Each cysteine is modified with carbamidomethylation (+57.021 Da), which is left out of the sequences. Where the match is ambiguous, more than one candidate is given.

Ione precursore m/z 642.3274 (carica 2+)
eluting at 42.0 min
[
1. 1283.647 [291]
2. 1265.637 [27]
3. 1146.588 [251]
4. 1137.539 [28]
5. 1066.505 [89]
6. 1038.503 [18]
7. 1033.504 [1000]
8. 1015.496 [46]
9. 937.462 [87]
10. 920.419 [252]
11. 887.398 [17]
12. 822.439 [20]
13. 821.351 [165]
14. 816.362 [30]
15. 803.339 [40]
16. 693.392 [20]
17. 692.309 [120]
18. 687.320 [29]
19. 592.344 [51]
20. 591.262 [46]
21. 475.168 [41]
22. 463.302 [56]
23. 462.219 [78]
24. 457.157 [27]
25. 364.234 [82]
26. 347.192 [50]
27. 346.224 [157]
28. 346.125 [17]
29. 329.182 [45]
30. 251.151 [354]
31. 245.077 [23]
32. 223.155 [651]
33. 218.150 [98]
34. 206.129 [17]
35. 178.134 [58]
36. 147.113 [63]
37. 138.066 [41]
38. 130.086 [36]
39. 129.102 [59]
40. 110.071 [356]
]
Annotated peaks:
mz,ion
147.113,y1
218.150,y2
347.192,y3
462.219,y4
591.262,y5
692.309,y6
821.351,y7
920.419,y8
1033.504,y9
1146.588,y10
251.151,b2
364.234,b3
463.302,b4
592.344,b5
693.392,b6
822.439,b7
937.462,b8
1066.505,b9
1137.539,b10
129.102,y1-H2O
130.086,y1-NH3
329.182,y3-H2O
803.339,y7-H2O
1015.496,y9-H2O
346.224,b3-H2O
223.155,a2
1038.503,a9
1283.647,precursor
245.077,internal ED
346.125,internal TED
475.168,internal ETED
110.071,H immonium
Candidate sequences:
1. HILVETEDEAK - secure
Elemental formula: C55H90N14O21
Calculated mass: 1282.6405 Da
Residues the ladder does not order: none

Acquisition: The proteins underwent trypsin digestion. MS/MS acquired on Orbitrap Exploris 480.